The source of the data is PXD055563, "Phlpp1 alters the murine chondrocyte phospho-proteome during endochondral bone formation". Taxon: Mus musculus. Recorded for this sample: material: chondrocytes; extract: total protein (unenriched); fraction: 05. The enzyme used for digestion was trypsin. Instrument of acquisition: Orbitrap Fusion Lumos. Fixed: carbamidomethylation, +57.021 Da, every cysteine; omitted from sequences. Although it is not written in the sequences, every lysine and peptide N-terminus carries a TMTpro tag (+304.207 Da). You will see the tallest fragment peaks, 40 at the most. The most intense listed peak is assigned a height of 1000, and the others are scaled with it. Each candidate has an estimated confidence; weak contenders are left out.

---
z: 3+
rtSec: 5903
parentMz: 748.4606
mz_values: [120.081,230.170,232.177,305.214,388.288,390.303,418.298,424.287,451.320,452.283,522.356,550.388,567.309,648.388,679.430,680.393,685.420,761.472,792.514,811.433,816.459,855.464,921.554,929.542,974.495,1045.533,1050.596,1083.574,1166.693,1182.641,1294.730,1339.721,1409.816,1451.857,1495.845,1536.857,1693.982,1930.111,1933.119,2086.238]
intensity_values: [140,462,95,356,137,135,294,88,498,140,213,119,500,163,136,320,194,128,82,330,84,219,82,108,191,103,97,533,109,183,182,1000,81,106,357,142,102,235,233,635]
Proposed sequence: ITELKEEIEVK (very strong)
Formula: C83[13C]21H178N16[15N]6O30
Theoretical neutral mass: 2242.3606 Da
Protein match: Prefoldin subunit 4 (Pfdn4, Q3UWL8)
Measured neutral mass: 2242.360 Da
Residues the ladder does not order: T2-E3
What each peak is:
451.320 y_1
305.214 whole tag
418.298 b_1
648.388 b_3
679.430 y_3
390.303 a_1
761.472 b_4
550.388 y_2
1451.857 b_7
1693.982 b_9
1050.596 y_6
792.514 y_4
921.554 y_5